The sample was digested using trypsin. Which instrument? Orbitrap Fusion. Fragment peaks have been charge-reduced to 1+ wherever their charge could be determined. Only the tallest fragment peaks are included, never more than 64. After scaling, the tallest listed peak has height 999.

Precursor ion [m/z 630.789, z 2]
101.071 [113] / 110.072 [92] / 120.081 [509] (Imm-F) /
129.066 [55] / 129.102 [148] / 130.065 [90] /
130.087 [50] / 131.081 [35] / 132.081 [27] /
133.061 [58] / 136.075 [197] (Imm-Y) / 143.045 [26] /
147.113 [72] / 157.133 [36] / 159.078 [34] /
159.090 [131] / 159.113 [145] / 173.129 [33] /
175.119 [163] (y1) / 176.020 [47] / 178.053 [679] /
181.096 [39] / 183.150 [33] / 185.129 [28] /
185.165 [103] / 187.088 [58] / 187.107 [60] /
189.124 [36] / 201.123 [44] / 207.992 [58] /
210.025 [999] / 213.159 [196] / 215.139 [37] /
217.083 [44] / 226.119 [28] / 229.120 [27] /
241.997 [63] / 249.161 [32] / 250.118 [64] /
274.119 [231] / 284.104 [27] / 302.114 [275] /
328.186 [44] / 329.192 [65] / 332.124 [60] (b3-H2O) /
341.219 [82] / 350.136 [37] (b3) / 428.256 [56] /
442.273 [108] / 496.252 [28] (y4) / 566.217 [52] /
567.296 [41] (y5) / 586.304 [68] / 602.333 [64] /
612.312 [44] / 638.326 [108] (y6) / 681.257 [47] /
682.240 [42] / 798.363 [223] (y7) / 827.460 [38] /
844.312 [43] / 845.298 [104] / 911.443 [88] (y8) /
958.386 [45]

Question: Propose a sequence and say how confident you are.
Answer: DSFLC[Carbamidomethyl]AAYGTR
Chance of being right: 0.99

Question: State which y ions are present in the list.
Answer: y1, y4, y5, y6, y7 and y8.

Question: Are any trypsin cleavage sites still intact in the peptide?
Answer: None.

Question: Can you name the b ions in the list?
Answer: b3.

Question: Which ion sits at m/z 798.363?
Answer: Peak at m/z 798.363, assigned y7: the last 7 residues (CAAYGTR), charge 1+.